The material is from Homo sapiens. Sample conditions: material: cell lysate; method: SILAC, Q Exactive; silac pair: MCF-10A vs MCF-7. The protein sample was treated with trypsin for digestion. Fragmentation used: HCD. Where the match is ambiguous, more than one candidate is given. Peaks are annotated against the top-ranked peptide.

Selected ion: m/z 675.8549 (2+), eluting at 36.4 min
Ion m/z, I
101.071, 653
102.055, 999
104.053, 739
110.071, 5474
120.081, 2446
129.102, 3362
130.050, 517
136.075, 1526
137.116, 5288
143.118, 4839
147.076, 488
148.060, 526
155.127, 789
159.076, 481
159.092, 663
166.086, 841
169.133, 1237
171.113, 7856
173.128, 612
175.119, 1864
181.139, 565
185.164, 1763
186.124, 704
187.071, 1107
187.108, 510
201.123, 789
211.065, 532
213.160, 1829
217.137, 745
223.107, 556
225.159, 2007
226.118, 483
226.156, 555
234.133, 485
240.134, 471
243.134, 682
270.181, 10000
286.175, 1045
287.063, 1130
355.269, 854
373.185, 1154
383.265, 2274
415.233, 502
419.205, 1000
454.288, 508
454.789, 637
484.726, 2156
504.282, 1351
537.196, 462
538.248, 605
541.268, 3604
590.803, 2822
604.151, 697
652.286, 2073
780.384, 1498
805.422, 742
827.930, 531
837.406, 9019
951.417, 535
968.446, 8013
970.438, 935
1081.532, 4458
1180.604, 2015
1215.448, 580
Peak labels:
mz,ion
175.119,y_1+ +R
538.248,y_4+ +TMM
652.286,y_5+ +N
780.384,y_6+ +K
837.406,y_7+ +G
419.205,y_7++
968.446,y_8+ +M
484.726,y_8++
1081.532,y_9+ +L
541.268,y_9++
1180.604,y_10+ +V
590.803,y_10++
171.113,b_2+ +AV
270.181,b_3+ +V
383.265,b_4+ +L
951.417,y_8-NH3+
143.118,a_2+
355.269,a_4+
185.164,internal VL-CO
186.124,internal GK
213.160,internal VL
104.053,imm. M
Interpretation: AVVLMGKNTMMR
P(correct): 99%
Other possibilities: none close
Matched intensity: 61%
Bond coverage: 8 of 11
Protein match: Large ribosomal subunit protein uL10 (RPLP0, P05388)
Residues: 51-62
Taxon: Homo sapiens